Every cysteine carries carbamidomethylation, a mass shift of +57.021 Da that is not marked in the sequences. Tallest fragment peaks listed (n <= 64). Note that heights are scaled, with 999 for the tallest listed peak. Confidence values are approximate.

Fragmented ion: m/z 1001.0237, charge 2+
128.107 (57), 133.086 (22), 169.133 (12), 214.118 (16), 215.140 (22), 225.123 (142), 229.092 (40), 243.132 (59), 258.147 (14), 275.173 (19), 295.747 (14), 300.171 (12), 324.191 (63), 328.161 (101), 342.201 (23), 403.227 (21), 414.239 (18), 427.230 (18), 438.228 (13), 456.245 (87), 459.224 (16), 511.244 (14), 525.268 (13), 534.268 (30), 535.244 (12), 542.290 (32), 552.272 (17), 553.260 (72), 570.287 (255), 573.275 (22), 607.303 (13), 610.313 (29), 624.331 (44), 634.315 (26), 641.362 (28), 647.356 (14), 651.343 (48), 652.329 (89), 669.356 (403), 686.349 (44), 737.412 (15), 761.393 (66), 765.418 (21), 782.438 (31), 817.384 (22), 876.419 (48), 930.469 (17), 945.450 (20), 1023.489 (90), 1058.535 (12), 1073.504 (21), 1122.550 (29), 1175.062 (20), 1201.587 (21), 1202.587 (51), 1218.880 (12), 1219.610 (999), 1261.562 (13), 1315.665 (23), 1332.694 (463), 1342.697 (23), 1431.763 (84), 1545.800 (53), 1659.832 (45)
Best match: (+42.01)-ISVNNVLPVFDNLMQQK
Posterior probability: 99%
Other contenders: none
Precursor mass error: -3.6 ppm
Explained intensity: 91%
Bonds covered: 14 of 16
From protein: Cathepsin D (CTSD, P07339)
Protein's organism: Homo sapiens
Precursor neutral mass: 2000.033 Da
Fragment matches:
128.107,a1
214.118,internal-VN
215.140,a2
225.123,b2-H2O
229.092,internal-NN
243.132,b2
258.147,y2-NH3
275.173,y2
324.191,b3-H2O
328.161,internal-VNN
342.201,b3
403.227,y3
427.230,internal-VNNV
438.228,b4-H2O
456.245,b4
459.224,internal-PVFD
534.268,y4
542.290,a5
552.272,b5-H2O
553.260,b5-NH3
570.287,b5
610.313,y10++
641.362,a6
647.356,y5
651.343,b6-H2O
652.329,b6-NH3
669.356,b6
686.349,internal-PVFDNL
761.393,y6
765.418,b7-NH3
782.438,b7
876.419,y7
1023.489,y8
1122.550,y9
1201.587,y10-H2O
1202.587,y10-NH3
1219.610,y10
1315.665,y11-NH3
1332.694,y11
1431.763,y12
1545.800,y13
1659.832,y14

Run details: Sample: Homo sapiens. Proteolysis: trypsin. The method of fragmentation was HCD.